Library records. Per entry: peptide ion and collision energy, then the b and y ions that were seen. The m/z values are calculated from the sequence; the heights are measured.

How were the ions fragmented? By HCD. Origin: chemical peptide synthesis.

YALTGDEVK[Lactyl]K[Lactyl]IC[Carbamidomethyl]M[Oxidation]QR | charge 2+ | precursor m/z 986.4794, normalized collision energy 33
picco 175.119: 37 [y1]
picco 235.108: 100 [b2]
picco 303.178: 20 [y2]
picco 348.192: 23 [b3]
picco 449.239: 15 [b4]
picco 450.213: 17 [y3]
picco 506.261: 5 [b5]
picco 621.288: 11 [b6]
picco 750.330: 8 [b7]
picco 849.399: 8 [b8]
picco 1249.631: 5 [b10]
picco 1523.719: 16 [y11]

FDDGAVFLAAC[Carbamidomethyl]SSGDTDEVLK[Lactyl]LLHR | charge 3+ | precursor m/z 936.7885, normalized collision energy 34
picco 175.119: 100 [y1]
picco 263.103: 21 [b2]
picco 312.178: 42 [y2]
picco 425.262: 53 [y3]
picco 506.188: 22 [b5]
picco 538.346: 49 [y4]
picco 738.462: 47 [y5]
picco 851.546: 60 [y6]
picco 936.446: 75 [b9]
picco 1079.657: 40 [y8]
picco 1194.684: 30 [y9]
picco 1295.732: 27 [y10]
picco 1467.780: 34 [y12]
picco 1554.812: 29 [y13]
picco 1641.844: 40 [y14]

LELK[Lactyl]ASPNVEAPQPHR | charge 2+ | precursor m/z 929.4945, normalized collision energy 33
picco 175.119: 15 [y1]
picco 243.134: 43 [b2]
picco 312.178: 3 [y2]
picco 356.218: 9 [b3]
picco 409.231: 23 [y3]
picco 556.334: 7 [b4]
picco 616.313: 2 [y11^2]
picco 627.371: 4 [b5]
picco 634.342: 27 [y5]
picco 705.379: 27 [y6]
picco 714.403: 3 [b6]
picco 834.422: 19 [y7]
picco 933.490: 6 [y8]
picco 1047.533: 6 [y9]
picco 1144.586: 100 [y10]
picco 1231.618: 74 [y11]
picco 1302.655: 65 [y12]
picco 1502.771: 8 [y13]

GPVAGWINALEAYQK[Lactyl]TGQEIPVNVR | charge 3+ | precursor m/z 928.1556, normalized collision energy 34
picco 155.081: 7 [b2]
picco 175.119: 11 [y1]
picco 254.150: 6 [b3]
picco 274.187: 4 [y2]
picco 292.679: 2 [y5^2]
picco 325.187: 4 [b4]
picco 349.221: 1 [y6^2]
picco 382.208: 3 [b5]
picco 388.230: 9 [y3]
picco 487.299: 3 [y4]
picco 568.288: 7 [b6]
picco 584.352: 100 [y5]
picco 681.372: 7 [b7]
picco 697.436: 24 [y6]
picco 795.415: 2 [b8]
picco 826.478: 19 [y7]
picco 835.930: 2 [b15^2]
picco 866.452: 6 [b9]
picco 954.537: 9 [y8]
picco 979.536: 4 [b10]
picco 994.526: 3 [y17^2]
picco 1011.558: 39 [y9]
picco 1043.516: 1 [b19^2]
picco 1051.547: 1 [y18^2]
picco 1108.579: 5 [b11]
picco 1112.606: 34 [y10]
picco 1179.616: 7 [b12]
picco 1312.722: 13 [y11]
picco 1342.679: 3 [b13]
picco 1440.781: 4 [y12]
picco 1470.738: 3 [b14]
picco 1603.844: 1 [y13]
picco 1670.854: 1 [b15]
picco 1674.881: 1 [y14]

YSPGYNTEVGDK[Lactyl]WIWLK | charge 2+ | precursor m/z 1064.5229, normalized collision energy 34
picco 147.113: 39 [y1]
picco 251.103: 10 [b2]
picco 260.197: 41 [y2]
picco 405.177: 7 [b4]
picco 446.276: 100 [y3]
picco 559.360: 36 [y4]
picco 568.240: 4 [b5]
picco 745.440: 22 [y5]
picco 783.331: 6 [b7]
picco 939.475: 6 [y15^2]
picco 945.556: 26 [y6]
picco 1060.583: 5 [y7]
picco 1117.604: 61 [y8]
picco 1216.672: 36 [y9]
picco 1345.715: 14 [y10]
picco 1446.763: 16 [y11]
picco 1560.806: 12 [y12]
picco 1780.891: 6 [y14]

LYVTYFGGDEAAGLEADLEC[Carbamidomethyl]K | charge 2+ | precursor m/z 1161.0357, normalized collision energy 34
picco 147.113: 8 [y1]
picco 277.155: 100 [b2]
picco 307.143: 70 [y2]
picco 376.223: 15 [b3]
picco 436.186: 16 [y3]
picco 477.271: 8 [b4]
picco 549.270: 38 [y4]
picco 553.263: 3 [y10^2]
picco 653.303: 4 [y12^2]
picco 664.297: 22 [y5]
picco 735.334: 30 [y6]
picco 864.377: 24 [y7]
picco 977.461: 10 [y8]
picco 1034.482: 29 [y9]
picco 1105.519: 19 [y10]
picco 1176.557: 11 [y11]
picco 1287.589: 3 [b12]
picco 1305.599: 9 [y12]
picco 1420.626: 3 [y13]
picco 1477.647: 5 [y14]
picco 1534.669: 12 [y15]
picco 1681.737: 10 [y16]

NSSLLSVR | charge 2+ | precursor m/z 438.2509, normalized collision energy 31
picco 175.119: 39 [y1]
picco 202.082: 45 [b2]
picco 237.655: 2 [y4^2]
picco 274.187: 6 [y2]
picco 289.114: 4 [b3]
picco 294.197: 5 [y5^2]
picco 361.219: 63 [y3]
picco 402.198: 3 [b4]
picco 474.303: 100 [y4]
picco 515.282: 1 [b5]
picco 587.388: 60 [y5]
picco 674.420: 91 [y6]
picco 701.383: 1 [b7]
picco 761.452: 25 [y7]

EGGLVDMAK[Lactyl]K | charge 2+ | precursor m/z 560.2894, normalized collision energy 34
picco 147.113: 21 [y1]
picco 187.071: 100 [b2]
picco 244.093: 3 [b3]
picco 357.177: 33 [b4]
picco 456.245: 16 [b5]
picco 933.507: 3 [y8]
picco 990.529: 8 [y9]

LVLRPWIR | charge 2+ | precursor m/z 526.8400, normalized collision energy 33
picco 175.119: 100 [y1]
picco 213.160: 40 [b2]
picco 420.764: 5 [y6^2]
picco 470.298: 9 [y7^2]
picco 482.345: 18 [b4]
picco 571.335: 50 [y4]
picco 765.477: 23 [b6]
picco 878.561: 32 [b7]

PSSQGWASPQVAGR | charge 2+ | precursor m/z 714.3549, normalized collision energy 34
picco 175.119: 100 [y1]
picco 185.092: 4 [b2]
picco 232.140: 11 [y2]
picco 272.124: 52 [b3]
picco 303.178: 15 [y3]
picco 402.246: 33 [y4]
picco 714.321: 98 [b7]
picco 714.389: 12 [y7]
picco 971.506: 12 [y9]

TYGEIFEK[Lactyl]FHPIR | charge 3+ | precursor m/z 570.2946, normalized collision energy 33
picco 175.119: 24 [y1]
picco 261.661: 1 [y4^2]
picco 265.118: 22 [b2]
picco 288.203: 5 [y2]
picco 322.140: 10 [b3]
picco 335.195: 1 [y5^2]
picco 385.256: 100 [y3]
picco 435.253: 11 [y6^2]
picco 451.182: 4 [b4]
picco 499.775: 9 [y7^2]
picco 522.315: 50 [y4]
picco 573.309: 41 [y8^2]
picco 629.851: 19 [y9^2]
picco 669.383: 46 [y5]
picco 694.372: 6 [y10^2]
picco 722.883: 32 [y11^2]
picco 804.414: 3 [y12^2]
picco 869.499: 42 [y6]
picco 998.542: 52 [y7]
picco 1145.610: 59 [y8]
picco 1258.694: 8 [y9]

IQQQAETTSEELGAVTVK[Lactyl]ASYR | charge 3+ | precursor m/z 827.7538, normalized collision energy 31
picco 175.119: 72 [y1]
picco 242.150: 29 [b2]
picco 338.182: 17 [y2]
picco 348.687: 4 [y5^2]
picco 370.208: 12 [b3]
picco 425.214: 24 [y3]
picco 448.745: 3 [y7^2]
picco 496.251: 38 [y4]
picco 498.267: 20 [b4]
picco 569.304: 19 [b5]
picco 696.367: 47 [y5]
picco 698.347: 17 [b6]
picco 791.410: 1 [y14^2]
picco 795.436: 45 [y6]
picco 799.394: 13 [b7]
picco 892.457: 3 [y16^2]
picco 896.484: 100 [y7]
picco 900.442: 11 [b8]
picco 987.474: 2 [b9]
picco 995.552: 28 [y8]
picco 1066.589: 14 [y9]
picco 1116.517: 5 [b10]
picco 1123.611: 50 [y10]
picco 1236.695: 7 [y11]
picco 1245.559: 10 [b11]
picco 1486.702: 7 [b14]
picco 1581.812: 2 [y14]
picco 1585.770: 1 [b15]